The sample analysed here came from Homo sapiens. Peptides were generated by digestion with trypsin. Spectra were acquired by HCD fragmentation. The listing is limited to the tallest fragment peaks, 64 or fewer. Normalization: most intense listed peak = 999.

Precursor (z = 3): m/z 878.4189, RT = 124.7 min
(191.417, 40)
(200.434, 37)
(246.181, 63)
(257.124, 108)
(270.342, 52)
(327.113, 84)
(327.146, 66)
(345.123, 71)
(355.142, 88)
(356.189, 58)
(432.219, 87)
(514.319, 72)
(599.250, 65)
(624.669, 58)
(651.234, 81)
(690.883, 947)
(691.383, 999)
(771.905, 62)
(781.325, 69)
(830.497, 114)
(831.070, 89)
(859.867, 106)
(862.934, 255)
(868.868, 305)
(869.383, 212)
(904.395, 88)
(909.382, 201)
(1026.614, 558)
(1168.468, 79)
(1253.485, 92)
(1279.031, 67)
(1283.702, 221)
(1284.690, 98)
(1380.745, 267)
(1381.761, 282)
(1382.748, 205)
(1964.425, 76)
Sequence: GAQVTC(cam)YEPSC(cam)PPC(cam)PVGTLALEVK (fairly high, 90%)
Intensity explained: 65% | Bond coverage: 8 of 23 | Taxon: Homo sapiens | Order taken from the database: G1-Q3, T5-E8, P9-C11, P13-C14, P15-V16, G17-E22, V23-K24
Peaks accounted for: 246.181 y2, 257.124 b3, 327.113 int PSC(cam)-H2O, 345.123 int PSC(cam), 355.142 int C(cam)PP, 356.189 b4, 599.250 b6-H2O, 690.883 y13++, 691.383 y13++ isotope, 830.497 y8, 862.934 y16++, 909.382 b8, 1026.614 y10, 1253.485 b11, 1283.702 y12, 1380.745 y13